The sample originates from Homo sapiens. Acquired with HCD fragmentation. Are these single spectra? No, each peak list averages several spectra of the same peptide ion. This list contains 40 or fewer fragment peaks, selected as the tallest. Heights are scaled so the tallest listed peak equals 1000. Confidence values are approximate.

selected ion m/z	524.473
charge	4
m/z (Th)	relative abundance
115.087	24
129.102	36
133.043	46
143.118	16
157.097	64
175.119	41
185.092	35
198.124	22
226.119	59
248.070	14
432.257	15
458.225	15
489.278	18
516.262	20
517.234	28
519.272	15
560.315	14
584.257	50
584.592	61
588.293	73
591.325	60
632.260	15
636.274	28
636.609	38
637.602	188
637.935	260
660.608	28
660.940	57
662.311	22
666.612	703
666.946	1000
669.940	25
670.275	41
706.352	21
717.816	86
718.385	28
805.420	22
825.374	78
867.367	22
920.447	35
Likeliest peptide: PSC(+57.02)C(+57.02)RPC(+57.02)C(+57.02)C(+57.02)LRPVC(+57.02)GR [90%]
Modified residues: carbamidomethylation on C3, carbamidomethylation on C4, carbamidomethylation on C7, carbamidomethylation on C8, carbamidomethylation on C9 and carbamidomethylation on C14
Share of listed intensity explained: 77%
Bond coverage: 6 of 15
Order not shown by the fragments: C4-R5, P6-R11, P12-G15
Ions assigned: 133.04: imm. C(cam), 157.10: a2, 175.12: y1, 185.09: b2, 584.26: y13³⁺, 584.59: y13³⁺+i, 588.29: y5, 637.60: y14³⁺, 637.94: y14³⁺+i, 666.61: y15³⁺, 666.95: y15³⁺+i, 717.82: y11²⁺, 867.37: y13-NH3²⁺